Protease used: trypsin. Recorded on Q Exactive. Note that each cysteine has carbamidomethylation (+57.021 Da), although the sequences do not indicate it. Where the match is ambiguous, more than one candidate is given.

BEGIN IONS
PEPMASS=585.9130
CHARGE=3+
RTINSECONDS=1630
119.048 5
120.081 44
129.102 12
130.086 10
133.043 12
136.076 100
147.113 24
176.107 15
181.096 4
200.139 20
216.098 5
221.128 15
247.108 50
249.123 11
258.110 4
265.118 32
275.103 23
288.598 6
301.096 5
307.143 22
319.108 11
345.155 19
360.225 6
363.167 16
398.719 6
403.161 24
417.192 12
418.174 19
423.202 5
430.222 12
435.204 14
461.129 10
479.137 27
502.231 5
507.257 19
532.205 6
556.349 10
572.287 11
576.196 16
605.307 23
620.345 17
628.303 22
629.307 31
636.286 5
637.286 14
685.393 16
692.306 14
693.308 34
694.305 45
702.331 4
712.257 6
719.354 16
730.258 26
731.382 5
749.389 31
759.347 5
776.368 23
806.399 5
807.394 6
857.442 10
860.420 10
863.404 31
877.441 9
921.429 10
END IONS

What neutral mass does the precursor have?
From (m/z − 1.00728) × 3 we get 1754.717 Da.

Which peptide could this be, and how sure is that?
CGTCPPGYSGNGIQCK
Est. probability: 99%
Close rivals: none

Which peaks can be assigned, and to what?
[(129.102, "y1-H2O"), (130.086, "y1-NH3"), (133.043, "a1"), (136.076, "imm(Y)"), (147.113, "y1"), (301.096, "b3-H2O"), (307.143, "y2"), (319.108, "b3"), (417.192, "y3-H2O"), (418.174, "y3-NH3"), (423.202, "y8-H2O^2+"), (435.204, "y3"), (461.129, "b4-H2O"), (479.137, "b4"), (502.231, "internal PPGYS"), (576.196, "b5"), (605.307, "y5"), (702.331, "y6-NH3"), (712.257, "b7-H2O"), (719.354, "y6"), (730.258, "b7"), (759.347, "y7-NH3"), (776.368, "y7"), (863.404, "y8")]
Probably mixed in: EYQELM(ox)NVK, charge 2, m/z 585.28; its peaks: y3 360.225, y4 507.257, y5 620.345, y6 749.389, y7 877.441